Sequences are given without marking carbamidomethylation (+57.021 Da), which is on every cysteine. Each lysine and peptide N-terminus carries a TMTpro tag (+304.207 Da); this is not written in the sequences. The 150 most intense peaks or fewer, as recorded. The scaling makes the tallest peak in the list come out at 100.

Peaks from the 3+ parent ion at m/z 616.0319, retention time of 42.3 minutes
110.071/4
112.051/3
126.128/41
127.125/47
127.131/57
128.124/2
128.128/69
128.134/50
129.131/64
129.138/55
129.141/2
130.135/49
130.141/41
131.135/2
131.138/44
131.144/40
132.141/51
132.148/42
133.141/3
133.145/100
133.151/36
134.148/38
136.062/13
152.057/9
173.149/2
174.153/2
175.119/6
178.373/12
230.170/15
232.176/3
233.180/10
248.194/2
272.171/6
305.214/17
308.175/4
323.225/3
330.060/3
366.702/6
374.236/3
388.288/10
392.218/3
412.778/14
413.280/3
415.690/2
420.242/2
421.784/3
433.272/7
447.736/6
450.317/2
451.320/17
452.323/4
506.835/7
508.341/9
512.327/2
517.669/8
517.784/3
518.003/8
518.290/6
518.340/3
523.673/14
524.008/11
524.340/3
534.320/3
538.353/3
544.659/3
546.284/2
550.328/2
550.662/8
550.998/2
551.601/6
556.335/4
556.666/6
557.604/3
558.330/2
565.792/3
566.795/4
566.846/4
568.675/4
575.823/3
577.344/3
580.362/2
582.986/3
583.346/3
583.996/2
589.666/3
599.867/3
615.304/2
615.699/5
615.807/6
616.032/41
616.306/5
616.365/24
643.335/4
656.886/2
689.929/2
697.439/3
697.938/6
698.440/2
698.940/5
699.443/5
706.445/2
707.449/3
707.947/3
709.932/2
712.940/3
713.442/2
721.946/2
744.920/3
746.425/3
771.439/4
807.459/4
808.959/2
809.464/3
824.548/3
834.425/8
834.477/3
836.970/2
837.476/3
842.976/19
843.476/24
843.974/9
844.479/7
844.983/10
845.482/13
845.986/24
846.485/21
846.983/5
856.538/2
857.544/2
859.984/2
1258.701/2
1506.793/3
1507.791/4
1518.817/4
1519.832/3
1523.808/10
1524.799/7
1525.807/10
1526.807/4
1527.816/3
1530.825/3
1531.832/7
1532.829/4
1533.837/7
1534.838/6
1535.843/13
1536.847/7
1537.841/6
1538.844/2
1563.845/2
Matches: {"QTNADKEK": "fairly high"}
PTMs: only the fixed ones
Monoisotopic mass: 1845.0778 Da
Matched intensity: 60%
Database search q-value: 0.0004
Neutral mass: 1845.074 Da
Fragment matches: reporter at 126.13, reporter at 127.13, reporter at 127.13, reporter at 128.12, reporter at 128.13, reporter at 128.13, reporter at 129.13, reporter at 129.14, reporter at 129.14, reporter at 130.14, reporter at 130.14, reporter at 131.14, reporter at 131.14, reporter at 131.14, reporter at 132.14, reporter at 132.15, reporter at 133.14, reporter at 133.15, reporter at 133.15, reporter at 134.15, cleaved tag at 305.21, b1 at 433.27, y1 at 451.32, y1 isotope at 452.32, y3(2+) at 506.84, b2 at 534.32, y2 at 580.36, y5(2+) at 599.87, parent(3+) at 616.03, parent(3+) isotope at 616.37, y6(2+) at 656.89, b5 at 834.43

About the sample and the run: In terms of species, the sample is from Mus musculus. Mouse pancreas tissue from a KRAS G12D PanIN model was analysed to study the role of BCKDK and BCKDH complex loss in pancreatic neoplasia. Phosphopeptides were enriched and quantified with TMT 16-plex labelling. Digestion of the proteins employed trypsin. Mass spectrometer Orbitrap Fusion Lumos, fragmentation HCD.